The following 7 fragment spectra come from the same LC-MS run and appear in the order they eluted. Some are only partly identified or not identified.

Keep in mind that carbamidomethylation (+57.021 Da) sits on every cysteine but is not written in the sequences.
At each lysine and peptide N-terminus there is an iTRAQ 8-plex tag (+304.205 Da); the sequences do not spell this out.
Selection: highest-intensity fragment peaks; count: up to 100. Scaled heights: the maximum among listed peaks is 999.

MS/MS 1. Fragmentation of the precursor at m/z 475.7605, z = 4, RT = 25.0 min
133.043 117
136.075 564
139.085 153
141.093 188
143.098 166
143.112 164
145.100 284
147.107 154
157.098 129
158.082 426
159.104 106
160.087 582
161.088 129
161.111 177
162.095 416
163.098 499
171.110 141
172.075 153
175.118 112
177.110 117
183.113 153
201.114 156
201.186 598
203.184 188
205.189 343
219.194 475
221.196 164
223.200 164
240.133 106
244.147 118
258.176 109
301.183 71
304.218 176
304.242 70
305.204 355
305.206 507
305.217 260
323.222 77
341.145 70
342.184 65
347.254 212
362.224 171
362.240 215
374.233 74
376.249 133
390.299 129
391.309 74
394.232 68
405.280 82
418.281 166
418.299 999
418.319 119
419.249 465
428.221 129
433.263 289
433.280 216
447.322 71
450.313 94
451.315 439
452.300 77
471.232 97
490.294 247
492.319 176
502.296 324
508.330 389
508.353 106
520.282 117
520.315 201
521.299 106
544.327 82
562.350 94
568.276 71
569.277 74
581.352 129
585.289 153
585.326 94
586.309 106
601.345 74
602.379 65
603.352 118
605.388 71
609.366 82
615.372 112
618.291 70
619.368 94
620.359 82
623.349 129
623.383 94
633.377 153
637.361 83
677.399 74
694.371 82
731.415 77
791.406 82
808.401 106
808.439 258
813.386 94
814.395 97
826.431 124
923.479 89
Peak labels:
305.206 intact tag
419.249 b1
451.315 y1
508.330 y2
633.377 b3
826.431 y5
615.372 b3-18
923.479 y6
605.388 a3
Matches:
- NTIICAPTGCGK, low
Precursor neutral mass: 1899.013 Da

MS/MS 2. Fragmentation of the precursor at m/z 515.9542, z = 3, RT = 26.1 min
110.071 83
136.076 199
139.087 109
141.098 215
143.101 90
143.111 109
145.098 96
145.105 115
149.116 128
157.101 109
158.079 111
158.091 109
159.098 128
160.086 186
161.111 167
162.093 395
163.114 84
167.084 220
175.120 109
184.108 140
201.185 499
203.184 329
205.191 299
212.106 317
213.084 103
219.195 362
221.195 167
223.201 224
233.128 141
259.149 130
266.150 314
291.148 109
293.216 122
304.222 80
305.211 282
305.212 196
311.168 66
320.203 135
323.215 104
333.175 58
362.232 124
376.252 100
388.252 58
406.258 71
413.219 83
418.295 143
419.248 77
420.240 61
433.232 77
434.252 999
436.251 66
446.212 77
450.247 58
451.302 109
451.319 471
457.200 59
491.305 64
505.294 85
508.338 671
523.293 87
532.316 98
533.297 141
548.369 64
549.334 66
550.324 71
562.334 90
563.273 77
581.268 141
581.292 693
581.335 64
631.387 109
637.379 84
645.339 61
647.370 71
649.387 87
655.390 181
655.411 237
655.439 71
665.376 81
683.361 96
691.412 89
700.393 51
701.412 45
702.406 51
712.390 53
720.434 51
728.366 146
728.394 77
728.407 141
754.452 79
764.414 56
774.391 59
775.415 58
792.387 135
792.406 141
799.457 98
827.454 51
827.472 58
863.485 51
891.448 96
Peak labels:
434.252 b1
581.292 b2
508.338 y2
451.319 y1
655.411 y3
305.212 intact tag
792.387 b4
891.448 b5
563.273 b2-18
728.394 b4-64
406.258 a1
491.305 y2-17
774.391 b4-18
827.454 b5-64
Matches:
- EM[Oxidation]PNVFGK, fairly high
Formula: C55[13C]14H112N16[15N]2O19S
Precursor mass error: -4.8 ppm
Share of listed intensity explained: 27%
Precursor neutral mass: 1544.841 Da

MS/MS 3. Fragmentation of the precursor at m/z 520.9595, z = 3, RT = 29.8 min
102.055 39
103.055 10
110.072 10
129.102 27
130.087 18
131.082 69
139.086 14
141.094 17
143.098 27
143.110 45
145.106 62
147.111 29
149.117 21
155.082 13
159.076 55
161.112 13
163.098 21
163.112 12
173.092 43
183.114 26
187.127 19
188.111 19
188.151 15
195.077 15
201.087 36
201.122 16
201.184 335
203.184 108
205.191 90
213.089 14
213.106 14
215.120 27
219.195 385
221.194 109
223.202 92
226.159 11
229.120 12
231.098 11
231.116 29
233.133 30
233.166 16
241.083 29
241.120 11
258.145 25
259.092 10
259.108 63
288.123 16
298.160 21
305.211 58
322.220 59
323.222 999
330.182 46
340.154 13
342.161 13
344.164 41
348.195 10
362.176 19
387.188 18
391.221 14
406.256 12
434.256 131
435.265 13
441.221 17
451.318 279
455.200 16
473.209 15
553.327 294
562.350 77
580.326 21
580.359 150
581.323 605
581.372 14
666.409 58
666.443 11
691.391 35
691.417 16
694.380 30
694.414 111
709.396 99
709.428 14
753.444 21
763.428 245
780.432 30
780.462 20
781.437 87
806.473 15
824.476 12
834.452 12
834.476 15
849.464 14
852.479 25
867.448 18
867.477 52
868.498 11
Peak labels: none
Matches: not identified
Precursor neutral mass: 1559.857 Da

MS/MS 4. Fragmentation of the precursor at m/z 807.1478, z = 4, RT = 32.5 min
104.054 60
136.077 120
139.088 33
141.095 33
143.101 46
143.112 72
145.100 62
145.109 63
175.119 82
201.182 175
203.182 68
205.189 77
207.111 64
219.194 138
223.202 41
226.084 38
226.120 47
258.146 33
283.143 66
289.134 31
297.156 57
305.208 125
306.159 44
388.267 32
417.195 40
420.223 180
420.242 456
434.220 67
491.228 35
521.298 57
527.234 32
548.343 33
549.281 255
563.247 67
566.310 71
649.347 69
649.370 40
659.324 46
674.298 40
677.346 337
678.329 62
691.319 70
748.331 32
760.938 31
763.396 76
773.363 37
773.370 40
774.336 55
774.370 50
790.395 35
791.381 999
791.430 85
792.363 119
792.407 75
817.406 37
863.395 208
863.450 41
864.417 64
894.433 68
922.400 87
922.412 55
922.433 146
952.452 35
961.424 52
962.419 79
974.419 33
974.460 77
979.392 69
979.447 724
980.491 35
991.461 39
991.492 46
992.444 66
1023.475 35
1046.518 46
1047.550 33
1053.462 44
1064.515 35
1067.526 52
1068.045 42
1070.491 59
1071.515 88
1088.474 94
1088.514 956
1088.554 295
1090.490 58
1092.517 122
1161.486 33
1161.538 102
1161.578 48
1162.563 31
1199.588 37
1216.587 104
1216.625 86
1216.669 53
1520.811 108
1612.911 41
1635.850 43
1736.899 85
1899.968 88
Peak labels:
791.381 b4
1088.514 y9
979.447 b6
420.242 b1
677.346 b3
549.281 b2
863.395 y7
922.433 b5
1092.517 b7
136.077 imm. Y
792.363 y6
1520.811 y10
1161.538 b8-18
1899.968 y13
1736.899 y12
175.119 y1
962.419 b6-17
691.319 y5
649.347 a3
894.433 a5
434.220 y3
104.054 imm. M
1070.491 y9-18
297.156 PQA internal
961.424 b6-18
1067.526 y15^2+
774.370 b4-17
226.120 PQ internal
659.324 b3-18
306.159 y2
1635.850 y11
417.195 y3-17
674.298 y5-17
773.370 b4-18
991.461 y8
974.419 y8-17
258.146 GLS internal
289.134 y2-17
Matches:
- DEQNMGLSFYTDKPQATQEQMR, high
Formula: C123[13C]14H217N37[15N]2O46S2
Precursor mass error: -2.2 ppm
Share of listed intensity explained: 60%
Precursor neutral mass: 3224.562 Da

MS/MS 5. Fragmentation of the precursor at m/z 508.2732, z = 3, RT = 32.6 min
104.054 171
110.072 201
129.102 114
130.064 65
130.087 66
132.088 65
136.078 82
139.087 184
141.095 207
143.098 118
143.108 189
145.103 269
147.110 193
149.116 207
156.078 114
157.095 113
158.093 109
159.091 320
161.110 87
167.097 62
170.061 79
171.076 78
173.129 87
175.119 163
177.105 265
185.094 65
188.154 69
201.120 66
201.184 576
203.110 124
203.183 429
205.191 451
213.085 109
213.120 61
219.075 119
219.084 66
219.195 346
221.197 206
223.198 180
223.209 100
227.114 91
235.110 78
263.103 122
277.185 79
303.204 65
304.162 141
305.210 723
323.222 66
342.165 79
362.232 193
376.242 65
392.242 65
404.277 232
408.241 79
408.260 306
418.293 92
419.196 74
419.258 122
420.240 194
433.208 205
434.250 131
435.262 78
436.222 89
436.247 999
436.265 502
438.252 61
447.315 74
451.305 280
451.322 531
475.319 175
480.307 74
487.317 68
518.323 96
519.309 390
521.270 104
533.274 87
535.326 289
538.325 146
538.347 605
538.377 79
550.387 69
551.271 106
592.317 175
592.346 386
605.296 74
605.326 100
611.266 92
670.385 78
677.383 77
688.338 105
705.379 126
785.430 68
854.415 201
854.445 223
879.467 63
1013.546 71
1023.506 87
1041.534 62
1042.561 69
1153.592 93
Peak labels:
538.347 y2
451.322 y1
592.346 b3
408.260 a1
535.326 b2
854.445 b5
104.054 imm. M
419.196 VGFD internal
Matches:
- MVGFDMSK, high
Formula: C53[13C]14H111N15[15N]2O18S2
Precursor mass error: -11.0 ppm
Share of listed intensity explained: 15%
Precursor neutral mass: 1521.798 Da

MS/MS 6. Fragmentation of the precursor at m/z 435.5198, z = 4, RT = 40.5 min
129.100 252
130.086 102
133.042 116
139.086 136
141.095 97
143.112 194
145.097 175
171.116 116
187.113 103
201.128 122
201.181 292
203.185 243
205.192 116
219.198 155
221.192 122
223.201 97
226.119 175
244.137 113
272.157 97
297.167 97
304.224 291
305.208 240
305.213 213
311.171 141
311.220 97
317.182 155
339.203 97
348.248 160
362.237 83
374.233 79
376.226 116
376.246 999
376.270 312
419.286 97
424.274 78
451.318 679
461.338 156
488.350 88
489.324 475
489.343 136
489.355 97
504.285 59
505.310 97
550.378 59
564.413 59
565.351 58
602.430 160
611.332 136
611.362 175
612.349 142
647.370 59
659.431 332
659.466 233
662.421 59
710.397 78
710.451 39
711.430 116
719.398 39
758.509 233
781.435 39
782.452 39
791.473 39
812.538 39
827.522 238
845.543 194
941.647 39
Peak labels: none
Matches: no peptide assigned
Precursor neutral mass: 1738.050 Da

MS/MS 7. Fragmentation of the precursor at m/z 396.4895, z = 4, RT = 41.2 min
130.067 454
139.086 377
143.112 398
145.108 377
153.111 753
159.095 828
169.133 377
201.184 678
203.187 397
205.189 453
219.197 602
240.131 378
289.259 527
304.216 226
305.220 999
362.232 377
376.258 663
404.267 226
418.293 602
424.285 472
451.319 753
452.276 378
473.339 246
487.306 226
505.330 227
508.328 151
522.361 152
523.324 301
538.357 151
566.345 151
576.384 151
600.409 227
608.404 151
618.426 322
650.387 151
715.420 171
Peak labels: none
Matches: unassigned
Precursor neutral mass: 1581.929 Da

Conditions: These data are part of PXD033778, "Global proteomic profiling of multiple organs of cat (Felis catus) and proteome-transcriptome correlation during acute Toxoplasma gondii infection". The sample was taken from Felis catus. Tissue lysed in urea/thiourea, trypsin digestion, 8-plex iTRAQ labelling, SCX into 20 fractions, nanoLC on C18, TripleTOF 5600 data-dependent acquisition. Sample conditions: time: 7 days post-infection. Proteins were cut into peptides with trypsin. The mass spectrometer used for acquisition was TripleTOF 5600.